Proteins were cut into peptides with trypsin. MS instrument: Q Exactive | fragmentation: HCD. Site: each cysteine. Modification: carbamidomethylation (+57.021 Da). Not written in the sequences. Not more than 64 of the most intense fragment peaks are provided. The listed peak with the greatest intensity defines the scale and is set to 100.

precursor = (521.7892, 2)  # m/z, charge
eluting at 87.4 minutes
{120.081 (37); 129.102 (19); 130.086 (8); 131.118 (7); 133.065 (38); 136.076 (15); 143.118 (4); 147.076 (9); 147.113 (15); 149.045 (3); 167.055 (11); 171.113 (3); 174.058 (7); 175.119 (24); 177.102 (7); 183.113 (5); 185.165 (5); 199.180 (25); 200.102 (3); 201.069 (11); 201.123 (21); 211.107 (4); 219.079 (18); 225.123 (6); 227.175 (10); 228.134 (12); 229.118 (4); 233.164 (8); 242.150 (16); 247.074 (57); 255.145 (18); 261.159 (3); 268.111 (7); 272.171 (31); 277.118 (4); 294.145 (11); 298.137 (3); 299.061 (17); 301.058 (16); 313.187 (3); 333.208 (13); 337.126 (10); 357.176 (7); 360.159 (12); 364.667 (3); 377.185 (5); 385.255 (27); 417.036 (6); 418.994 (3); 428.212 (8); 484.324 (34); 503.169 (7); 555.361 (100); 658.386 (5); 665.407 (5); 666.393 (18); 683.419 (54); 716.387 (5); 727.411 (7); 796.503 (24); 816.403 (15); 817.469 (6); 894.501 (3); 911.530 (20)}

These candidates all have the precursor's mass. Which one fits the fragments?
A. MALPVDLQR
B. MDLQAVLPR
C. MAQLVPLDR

MDLQAVLPR, option B.

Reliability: 99%
Fragment annotation:
AV-CO internal 143.118
AV internal 171.113
y(1) 175.119
QA internal 200.102
DL-CO internal 201.123
a(2) 219.079
DL internal 229.118
LQ internal 242.150
b(2) 247.074
y(2)-NH3 255.145
y(2) 272.171
LQA internal 313.187
DLQ internal 357.176
b(3) 360.159
y(3) 385.255
DLQA internal 428.212
y(4) 484.324
y(5) 555.361
y(6)-NH3 666.393
y(6) 683.419
y(7) 796.503
y(8)-NH3 894.501
y(8) 911.530